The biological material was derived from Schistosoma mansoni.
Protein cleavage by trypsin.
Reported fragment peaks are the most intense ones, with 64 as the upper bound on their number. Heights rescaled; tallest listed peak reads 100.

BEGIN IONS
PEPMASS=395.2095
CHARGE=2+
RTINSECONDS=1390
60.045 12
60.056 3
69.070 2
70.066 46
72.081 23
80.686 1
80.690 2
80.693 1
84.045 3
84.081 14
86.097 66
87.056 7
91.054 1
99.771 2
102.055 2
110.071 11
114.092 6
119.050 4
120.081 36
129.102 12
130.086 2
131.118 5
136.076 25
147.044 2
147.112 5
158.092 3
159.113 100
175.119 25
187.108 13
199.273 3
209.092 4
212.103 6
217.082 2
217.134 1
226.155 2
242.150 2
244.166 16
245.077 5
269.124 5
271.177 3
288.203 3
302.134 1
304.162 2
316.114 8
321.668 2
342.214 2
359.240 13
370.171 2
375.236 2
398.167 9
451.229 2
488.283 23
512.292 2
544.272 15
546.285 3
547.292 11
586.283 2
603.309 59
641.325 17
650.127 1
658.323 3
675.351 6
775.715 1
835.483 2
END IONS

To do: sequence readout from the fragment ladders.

The precursor is at m/z 395.2095, its charge is 2+, and its neutral mass is 788.404 Da.

y fragments, read from the C-terminus, starting with one water and one proton (19.018):
y1 175.119: +156.101 = R
y2 288.203: +113.084 = L/I
y3 359.240: +71.037 = A
y4 488.283: +129.043 = E
y5 603.309: +115.026 = D
Spacing between the final y ion and MH+: 186.10 = a gap consistent with S + V

Take a proton (1.007) as the start and read the b series from the N-terminus:
b2 187.108: +186.101 = a gap consistent with S + V
b3 302.134: +115.026 = D

These steps get as far as {186.101}DEALR, leaving the gaps open. Mass does not tell L from I, so L stands for either.

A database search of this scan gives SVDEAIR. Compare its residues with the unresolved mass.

186.101 = SV (calculated 186.100)
Calculated mass 788.403 Da; observed 788.404 Da.

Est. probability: 99%
Annotation: 175.119 (y1); 288.203 (y2); 359.240 (y3); 488.283 (y4); 603.309 (y5); 187.108 (b2); 302.134 (b3); 158.092 (y1-NH3); 271.177 (y2-NH3); 342.214 (y3-NH3); 586.283 (y5-NH3); 60.045 (a1); 159.113 (a2); 217.082 (DE-CO internal); 245.077 (DE internal); 316.114 (DEA internal); 72.081 (Imm-V); 84.045 (Imm-E-H2O); 86.097 (Imm-L/I); 102.055 (Imm-E)